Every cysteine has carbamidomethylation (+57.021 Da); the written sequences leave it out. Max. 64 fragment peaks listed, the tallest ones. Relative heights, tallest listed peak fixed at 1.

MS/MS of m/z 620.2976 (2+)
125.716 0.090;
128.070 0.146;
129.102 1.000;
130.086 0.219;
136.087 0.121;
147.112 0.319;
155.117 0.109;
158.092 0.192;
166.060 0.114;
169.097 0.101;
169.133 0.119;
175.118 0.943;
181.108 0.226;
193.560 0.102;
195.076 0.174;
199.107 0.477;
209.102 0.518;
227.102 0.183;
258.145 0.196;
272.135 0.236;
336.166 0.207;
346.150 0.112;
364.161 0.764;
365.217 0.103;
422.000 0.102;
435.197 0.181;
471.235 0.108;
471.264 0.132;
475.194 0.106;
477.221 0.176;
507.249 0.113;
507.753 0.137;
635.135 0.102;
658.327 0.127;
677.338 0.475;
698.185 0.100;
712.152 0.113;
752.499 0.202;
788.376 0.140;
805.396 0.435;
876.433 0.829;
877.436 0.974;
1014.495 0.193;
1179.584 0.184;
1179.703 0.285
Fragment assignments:
- y1 +R, 175.118
- y4 +GMN, 477.221
- y6 +SI, 677.338
- y7 +Q, 805.396
- y8 +A, 876.433
- y9^2 +H, 507.249
- b2 +(+26.02)-EA, 227.102
- b3 +H, 364.161
- b4 +A, 435.197
- y1-17, 158.092
- y2-17, 272.135
- y7-17, 788.376
- b3-18, 346.150
- a1, 128.070
- a2, 199.107
- a3, 336.166
- int. AH-28, 181.108
- int. AH, 209.102
- int. SIG, 258.145
- y9^2 isotope, 507.753
Ranked matches:
1) (+26.02)-EAHAQSIGMNR 90%
Modifications: an acetaldehyde adduct on the N-terminus | Precursor error: -1.6 ppm | Matched intensity: 56% | Bonds covered: 6 of 10 | From protein: DNA replication licensing factor MCM3 (MCM3, P25205) | Order not fixed by the main ion series: E1-A2, S6-I7, G8-N10

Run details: Sample source (organism): Homo sapiens. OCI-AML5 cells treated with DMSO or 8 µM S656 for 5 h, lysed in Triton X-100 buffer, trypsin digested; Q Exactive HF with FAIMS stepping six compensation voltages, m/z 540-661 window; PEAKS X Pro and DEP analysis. Experimental condition: strain: OCI-AML5; material: cells. Protease for the digest: trypsin. The instrument was Q Exactive HF, and the fragmentation method was HCD.